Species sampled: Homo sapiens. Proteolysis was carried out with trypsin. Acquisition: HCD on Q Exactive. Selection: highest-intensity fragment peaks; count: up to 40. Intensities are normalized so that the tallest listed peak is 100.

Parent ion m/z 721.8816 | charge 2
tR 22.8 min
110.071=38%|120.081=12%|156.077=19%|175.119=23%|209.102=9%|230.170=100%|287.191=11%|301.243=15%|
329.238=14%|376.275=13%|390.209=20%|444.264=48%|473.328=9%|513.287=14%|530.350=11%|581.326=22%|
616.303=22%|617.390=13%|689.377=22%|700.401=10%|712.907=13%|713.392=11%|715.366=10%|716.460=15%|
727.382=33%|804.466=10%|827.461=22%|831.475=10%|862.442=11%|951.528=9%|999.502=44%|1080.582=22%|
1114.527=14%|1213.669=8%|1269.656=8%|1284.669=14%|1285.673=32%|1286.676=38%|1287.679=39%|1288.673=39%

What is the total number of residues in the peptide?
11 residues.

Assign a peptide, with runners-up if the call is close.
(+229.16)-VN(+0.98)HFVPEAGSR
ID confidence: 99%
Alternative assignments: none close

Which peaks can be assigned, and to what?
110.071: Imm-H, 120.081: Imm-F, 175.119: y1+, 230.170: cleaved tag, 301.243: a1+, 329.238: b1+, 390.209: y4+, 444.264: b2+, 581.326: b3+, 616.303: y6+, 715.366: y7+, 827.461: b5+, 862.442: y8+, 999.502: y9+, 1114.527: y10+

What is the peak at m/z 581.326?
The signal at m/z 581.326 corresponds to b3+, namely the first 3 residues (VNH), charge 1+.

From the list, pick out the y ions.
y1, y4, y6, y7, y8, y9 and y10.